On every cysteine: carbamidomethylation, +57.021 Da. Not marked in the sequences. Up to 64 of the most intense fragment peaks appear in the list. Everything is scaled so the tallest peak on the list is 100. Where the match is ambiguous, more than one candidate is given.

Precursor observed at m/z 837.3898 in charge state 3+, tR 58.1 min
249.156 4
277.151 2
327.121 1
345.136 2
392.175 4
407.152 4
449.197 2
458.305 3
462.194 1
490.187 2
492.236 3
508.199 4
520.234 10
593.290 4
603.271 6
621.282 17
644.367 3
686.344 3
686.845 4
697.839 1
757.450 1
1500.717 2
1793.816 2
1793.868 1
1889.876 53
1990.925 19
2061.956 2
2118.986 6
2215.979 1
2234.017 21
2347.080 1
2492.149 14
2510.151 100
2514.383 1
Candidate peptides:
#1 YIDGATPYEEPCYGHLADAVIR	0.99
Modified residues: only the fixed ones; Error: -4.3 ppm; Bonds covered: 11 of 21; Neutral mass: 2509.148 Da
Marked peaks: precursor at 2510.151 | y16 at 1889.876 | y20 at 2234.017 | y17 at 1990.925 | b6 at 621.282 | b5 at 520.234 | b6-H2O at 603.271 | y19 at 2118.986 | b3 at 392.175 | a2 at 249.156 | a6 at 593.290 | y12++ isotope at 686.845 | y12++ at 686.344 | y6 at 644.367 | y4 at 458.305 | b2 at 277.151 | int DGAT at 345.136 | y18 at 2061.956 | b4 at 449.197 | y13 at 1500.717 | y21 at 2347.080 | y7 at 757.450 | y20-H2O at 2215.979

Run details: The protein sample was treated with trypsin for digestion.